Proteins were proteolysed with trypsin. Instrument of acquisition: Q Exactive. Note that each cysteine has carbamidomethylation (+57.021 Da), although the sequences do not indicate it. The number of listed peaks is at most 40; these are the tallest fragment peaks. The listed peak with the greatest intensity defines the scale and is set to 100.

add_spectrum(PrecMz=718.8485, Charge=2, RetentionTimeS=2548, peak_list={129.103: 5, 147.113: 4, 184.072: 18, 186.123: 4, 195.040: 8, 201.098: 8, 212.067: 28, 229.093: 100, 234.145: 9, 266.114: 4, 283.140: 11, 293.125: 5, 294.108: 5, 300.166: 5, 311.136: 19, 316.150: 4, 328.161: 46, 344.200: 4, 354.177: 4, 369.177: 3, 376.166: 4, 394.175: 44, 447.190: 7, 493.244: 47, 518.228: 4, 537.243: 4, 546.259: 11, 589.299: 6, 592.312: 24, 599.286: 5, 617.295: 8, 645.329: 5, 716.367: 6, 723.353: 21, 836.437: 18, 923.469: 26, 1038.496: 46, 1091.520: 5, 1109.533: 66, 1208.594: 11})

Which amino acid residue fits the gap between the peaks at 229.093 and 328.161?
The difference is 99.068, which corresponds to valine (V), residue mass 99.068.

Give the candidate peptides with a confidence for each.
NNVAN[Deamidated]SLMVVCSK - high

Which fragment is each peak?
* 229.093 = b2+
* 1109.533 = y10+
* 493.244 = y4+
* 328.161 = b3+
* 1038.496 = y9+
* 394.175 = y3+
* 212.067 = b2-NH3+
* 923.469 = y8+
* 592.312 = y5+
* 723.353 = y6+
* 311.136 = b3-NH3+
* 836.437 = y7+
* 1208.594 = y11+
* 546.259 = y10-H2O++
* 234.145 = y2+
* 201.098 = a2+
* 447.190 = int N[Deamidated]SLM
* 300.166 = a3+
* 129.103 = y1-H2O+
* 1091.520 = y10-H2O+
* 316.150 = int N[Deamidated]SL
* 376.166 = y3-H2O+
* 147.113 = y1+
* 344.200 = int LMV